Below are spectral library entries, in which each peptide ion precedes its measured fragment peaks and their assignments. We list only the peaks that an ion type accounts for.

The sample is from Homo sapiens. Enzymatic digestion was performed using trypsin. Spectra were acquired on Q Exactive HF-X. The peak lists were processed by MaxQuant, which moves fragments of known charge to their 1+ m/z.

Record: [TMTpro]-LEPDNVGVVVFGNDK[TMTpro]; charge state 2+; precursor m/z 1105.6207
120.081 : 11 imm F
213.087 : 6 internal-PD
227.103 : 15 internal-EP
305.214 : 61 cleaved tag
327.130 : 10 internal-PDN
390.303 : 24 a1
418.299 : 56 b1
451.320 : 100 y1
519.347 : 17 a2
547.342 : 95 b2
566.347 : 11 y2
582.289 : 9 internal-PDNVGV
680.392 : 14 y3
737.412 : 40 y4
759.422 : 29 b4
873.466 : 28 b5
884.481 : 48 y5
972.532 : 14 b6
973.537 : 14 b6 isotope
983.547 : 34 y6
1029.550 : 22 b7
1082.616 : 20 y7
1100.625 : 6 a8
1128.620 : 31 b8
1227.692 : 24 b9
1238.710 : 26 y9
1326.760 : 23 b10
1663.896 : 13 y13
Estimated confidence: 0.99

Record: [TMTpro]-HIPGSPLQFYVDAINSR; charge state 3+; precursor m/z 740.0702
110.072 : 61 imm H
112.087 : 6 imm R-NH3
120.081 : 51 imm F
136.076 : 23 imm Y
158.093 : 13 y1-NH3
175.119 : 100 y1
305.214 : 38 cleaved tag
339.203 : 3 internal-PLQ
389.731 : 13 b5-H2O++
398.735 : 5 b5++
442.273 : 27 b1
503.806 : 4 b7++
555.358 : 21 b2
560.317 : 17 y5
675.345 : 5 y6
774.413 : 12 y7
796.466 : 4 b5
937.474 : 9 y8
1084.547 : 14 y9
1195.575 : 5 y10-NH3
1212.599 : 6 y10
Estimated confidence: 0.99

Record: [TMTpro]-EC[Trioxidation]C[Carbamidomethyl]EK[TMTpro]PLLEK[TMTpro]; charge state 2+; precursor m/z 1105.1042
211.144 : 1 internal-PL
305.214 : 26 cleaved tag
406.262 : 6 a1
434.258 : 49 b1
451.321 : 33 y1
453.271 : 1 internal-PLLE
530.363 : 1 internal-K[TMTpro]P
562.353 : 14 y2-H2O
580.364 : 22 y2
585.252 : 12 b2
643.447 : 2 internal-K[TMTpro]PL
693.448 : 19 y3
704.372 : 1 internal-C[Carbamidomethyl]EK[TMTpro]-H2O
722.384 : 12 internal-C[Carbamidomethyl]EK[TMTpro]
745.282 : 9 b3
756.532 : 2 internal-K[TMTpro]PLL
772.488 : 1 internal-EK[TMTpro]PL
806.532 : 5 y4
873.381 : 5 internal-C[Trioxidation]C[Carbamidomethyl]EK[TMTpro]
874.325 : 6 b4
885.574 : 7 y5-H2O
903.585 : 100 y5
1278.632 : 6 a5
1288.616 : 1 b5-H2O
1306.628 : 24 b5
1335.888 : 13 y6
1446.921 : 2 y7-H2O
1464.930 : 3 y7
1516.763 : 2 b7
1606.943 : 1 y8-H2O
1624.961 : 15 y8
2209.205 : 4 prec
Estimated confidence: 0.90